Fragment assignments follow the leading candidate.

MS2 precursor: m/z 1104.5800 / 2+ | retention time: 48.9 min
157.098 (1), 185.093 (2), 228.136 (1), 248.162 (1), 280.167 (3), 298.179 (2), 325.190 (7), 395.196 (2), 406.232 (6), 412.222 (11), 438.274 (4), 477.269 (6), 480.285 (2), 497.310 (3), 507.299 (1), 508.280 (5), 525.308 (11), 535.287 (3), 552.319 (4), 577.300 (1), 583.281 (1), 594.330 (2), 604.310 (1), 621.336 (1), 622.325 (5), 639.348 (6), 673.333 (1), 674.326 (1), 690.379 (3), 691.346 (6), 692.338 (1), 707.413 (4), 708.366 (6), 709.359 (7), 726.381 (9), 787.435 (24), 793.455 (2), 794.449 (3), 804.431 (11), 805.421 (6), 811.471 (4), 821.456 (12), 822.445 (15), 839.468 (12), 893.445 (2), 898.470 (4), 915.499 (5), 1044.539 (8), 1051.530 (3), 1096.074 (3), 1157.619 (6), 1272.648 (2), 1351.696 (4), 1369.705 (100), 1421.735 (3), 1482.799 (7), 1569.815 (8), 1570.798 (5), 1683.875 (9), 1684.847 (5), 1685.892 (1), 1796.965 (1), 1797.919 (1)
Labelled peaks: y2 +TK at 248.162, y4 +SA at 406.232, y5 +A at 477.269, y7 +NV at 690.379, y8 +P at 787.435, y9 +Q at 915.499, y10 +E at 1044.539, y11 +I at 1157.619, y12 +D at 1272.648, y13 +P at 1369.705, y14 +I at 1482.799, y15 +S at 1569.815, y16 +N at 1683.875, y17 +L at 1796.965, b2 +SP at 185.093, b3 +L at 298.179, b4 +N at 412.222, b5 +L at 525.308, b6 +N at 639.348, b7 +S at 726.381, b8 +I at 839.468, b13 at 1421.735, y9-NH3 at 898.470, y13-H2O at 1351.696, b3-H2O at 280.167, b4-NH3 at 395.196, b5-H2O at 507.299, b5-NH3 at 508.280, b6-H2O at 621.336, b6-NH3 at 622.325, b7-H2O at 708.366, b7-NH3 at 709.359, b8-H2O at 821.456, b8-NH3 at 822.445, a2 at 157.098, a5 at 497.310, a8 at 811.471, precursor-NH3++ at 1096.074, LN internal at 228.136, PLN internal at 325.190, PLNL internal at 438.274, PLNLN internal at 552.319
Interpretation: SPLNLNSIPDIEQPNVASATK
ID confidence: 0.99
Mods: none
Error: +0.9 ppm
Share of listed intensity explained: 84%
From protein: Arrestin domain-containing protein 1 (ARRDC1, Q8N5I2)
Observed mass: 2207.145 Da
Stretches of unproven order: S1-P2, N15-V16, S18-A19, T20-K21

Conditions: The analysed material came from Homo sapiens. Fragmentation used: HCD.